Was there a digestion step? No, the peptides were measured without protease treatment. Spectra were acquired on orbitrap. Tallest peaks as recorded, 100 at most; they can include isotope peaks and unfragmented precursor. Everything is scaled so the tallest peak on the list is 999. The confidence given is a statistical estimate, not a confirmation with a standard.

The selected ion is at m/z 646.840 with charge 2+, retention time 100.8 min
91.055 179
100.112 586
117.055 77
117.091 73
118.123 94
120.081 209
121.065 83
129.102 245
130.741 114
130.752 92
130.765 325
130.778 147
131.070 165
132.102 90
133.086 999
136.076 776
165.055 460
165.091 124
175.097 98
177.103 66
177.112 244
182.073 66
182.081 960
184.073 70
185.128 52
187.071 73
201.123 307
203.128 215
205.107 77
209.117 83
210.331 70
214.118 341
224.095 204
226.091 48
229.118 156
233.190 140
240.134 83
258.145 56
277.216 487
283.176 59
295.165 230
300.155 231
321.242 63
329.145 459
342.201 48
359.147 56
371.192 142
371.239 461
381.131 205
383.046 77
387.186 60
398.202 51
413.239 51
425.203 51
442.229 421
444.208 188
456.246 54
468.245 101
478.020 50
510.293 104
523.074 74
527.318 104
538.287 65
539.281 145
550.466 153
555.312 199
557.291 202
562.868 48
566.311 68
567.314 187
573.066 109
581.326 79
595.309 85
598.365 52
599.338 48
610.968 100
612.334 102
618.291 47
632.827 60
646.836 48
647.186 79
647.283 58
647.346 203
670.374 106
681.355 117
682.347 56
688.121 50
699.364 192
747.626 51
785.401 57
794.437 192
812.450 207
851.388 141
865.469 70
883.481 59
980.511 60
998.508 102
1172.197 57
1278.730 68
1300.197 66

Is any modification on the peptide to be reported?
Nope.

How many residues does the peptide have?
Length: 12 residues.

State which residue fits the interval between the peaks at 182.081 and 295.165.
Gap of 113.084 observed, consistent with residue mass 113.084 for leucine or isoleucine (L/I).

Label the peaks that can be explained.
| m/z | ion |
|---|---|
| 136.076 | imm(Y) |
| 182.081 | y1 |
| 214.118 | b2 |
| 240.134 | LGS-H2O internal |
| 258.145 | LGS internal |
| 295.165 | y2 |
| 300.155 | LAD internal |
| 329.145 | b3 |
| 342.201 | DLL internal |
| 387.186 | SLAD internal |
| 413.239 | LADL internal |
| 425.203 | b4-NH3 |
| 442.229 | b4 |
| 527.318 | a5 |
| 538.287 | b5-NH3 |
| 555.312 | b5 |
| 595.309 | b6-NH3 |
| 612.334 | b6 |
| 646.836 | prec++ |
| 699.364 | b7 |
| 794.437 | b8-H2O |
| 812.450 | b8 |
| 865.469 | b9-H2O |
| 883.481 | b9 |
| 980.511 | b10-H2O |
| 998.508 | b10 |

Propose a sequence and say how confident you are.
NVDLLGSLADLY
Conf.: 0.99

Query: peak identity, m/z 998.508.
You are looking at b10 at m/z 998.508, which corresponds to the first 10 residues (NVDLLGSLAD), charge 1+.